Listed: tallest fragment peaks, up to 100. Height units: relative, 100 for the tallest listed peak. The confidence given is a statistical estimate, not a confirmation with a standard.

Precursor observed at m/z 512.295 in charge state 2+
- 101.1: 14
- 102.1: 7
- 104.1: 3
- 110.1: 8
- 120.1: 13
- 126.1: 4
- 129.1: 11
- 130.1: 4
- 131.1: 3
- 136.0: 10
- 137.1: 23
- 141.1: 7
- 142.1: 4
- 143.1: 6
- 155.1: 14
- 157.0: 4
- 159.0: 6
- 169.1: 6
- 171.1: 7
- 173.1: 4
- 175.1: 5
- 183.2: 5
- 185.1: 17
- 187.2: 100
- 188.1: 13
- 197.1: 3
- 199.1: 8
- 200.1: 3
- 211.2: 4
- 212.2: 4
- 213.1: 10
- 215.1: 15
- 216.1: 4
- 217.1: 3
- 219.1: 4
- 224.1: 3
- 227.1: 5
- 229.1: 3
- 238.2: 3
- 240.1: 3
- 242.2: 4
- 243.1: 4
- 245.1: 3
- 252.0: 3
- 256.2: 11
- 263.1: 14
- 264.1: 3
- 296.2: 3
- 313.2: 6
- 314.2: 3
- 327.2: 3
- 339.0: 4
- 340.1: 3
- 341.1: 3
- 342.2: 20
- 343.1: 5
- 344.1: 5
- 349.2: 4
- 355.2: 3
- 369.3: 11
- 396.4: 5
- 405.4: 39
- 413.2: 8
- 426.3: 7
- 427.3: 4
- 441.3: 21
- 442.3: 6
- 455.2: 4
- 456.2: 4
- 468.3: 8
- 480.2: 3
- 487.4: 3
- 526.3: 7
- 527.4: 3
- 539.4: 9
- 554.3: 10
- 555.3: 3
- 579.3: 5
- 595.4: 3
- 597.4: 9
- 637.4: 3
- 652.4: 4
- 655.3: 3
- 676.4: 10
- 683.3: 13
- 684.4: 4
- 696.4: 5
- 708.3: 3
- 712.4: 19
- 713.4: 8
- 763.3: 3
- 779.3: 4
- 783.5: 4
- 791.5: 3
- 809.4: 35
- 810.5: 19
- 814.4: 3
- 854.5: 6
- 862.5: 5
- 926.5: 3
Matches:
  TLPDEVLTK[+8.0142], probability 99%
Modifications: a heavy SILAC label on K9
Formula: C39[13C]6H78N8[15N]2O16
Monoisotopic mass: 1022.5739 Da
Backbone bonds with an ion: 7 of 8
From protein: Apoptosis inhibitor 5 (API5, Q9BZZ5)
Position in protein: 161-169
Organism: Homo sapiens
Measured neutral mass: 1022.575 Da
Order not shown by the fragments: T1-L2
What each peak is:
137.1 y1-H2O
155.1 y1
187.2 a2
197.1 b2-H2O
215.1 b2
238.2 y2-H2O
256.2 y2
369.3 y3
405.4 y7^2
468.3 y4
579.3 y5-H2O
597.4 y5
637.4 b6-H2O
655.3 b6
712.4 y6
713.4 y6 13C
791.5 y7-H2O
809.4 y7
810.5 y7 13C

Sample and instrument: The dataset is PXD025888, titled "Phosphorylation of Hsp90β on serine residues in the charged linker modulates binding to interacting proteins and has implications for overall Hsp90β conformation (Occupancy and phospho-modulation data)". Source species: Homo sapiens. Mass spectrometer used: Orbitrap Fusion. MS2 resolution: low (0.5 m/z tolerance).